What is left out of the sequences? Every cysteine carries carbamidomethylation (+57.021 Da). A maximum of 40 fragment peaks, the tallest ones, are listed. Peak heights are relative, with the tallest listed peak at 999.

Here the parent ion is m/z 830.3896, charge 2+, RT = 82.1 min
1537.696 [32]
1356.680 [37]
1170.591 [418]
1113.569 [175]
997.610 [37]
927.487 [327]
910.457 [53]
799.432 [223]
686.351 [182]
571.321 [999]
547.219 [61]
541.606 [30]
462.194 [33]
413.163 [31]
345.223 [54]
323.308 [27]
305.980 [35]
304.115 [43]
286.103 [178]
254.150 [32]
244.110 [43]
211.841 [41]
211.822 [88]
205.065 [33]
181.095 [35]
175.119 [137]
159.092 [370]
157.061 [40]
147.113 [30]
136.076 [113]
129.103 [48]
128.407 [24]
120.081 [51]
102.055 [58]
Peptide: SSEWGWQIDPEGLR
Confidence: 0.99
Modified residues: none
Error: -2.6 ppm
Protein match: 6-phospho-beta-glucosidase, bglA2 (bglA2, Q184T2)
Position in protein: 345-358
Taxon: Clostridioides difficile
Observed mass: 1658.765 Da
Explained peaks:
175.119  y1
345.223  y3
571.321  y5
686.351  y6
799.432  y7
927.487  y8
1113.569  y9
1170.591  y10
1356.680  y11
304.115  b3
547.219  b5
910.457  y8-17
157.061  b2-18
286.103  b3-18
244.110  int WG
102.055  E immonium
159.092  W immonium

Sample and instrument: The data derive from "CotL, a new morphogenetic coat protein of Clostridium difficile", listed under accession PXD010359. Sampled organism(s): Clostridioides difficile 630. Sample conditions: strain: 630; material: spores; extract: total spore proteins, urea 8 M. Proteolysis was carried out with trypsin. Fragmentation: HCD; instrument: Q Exactive HF.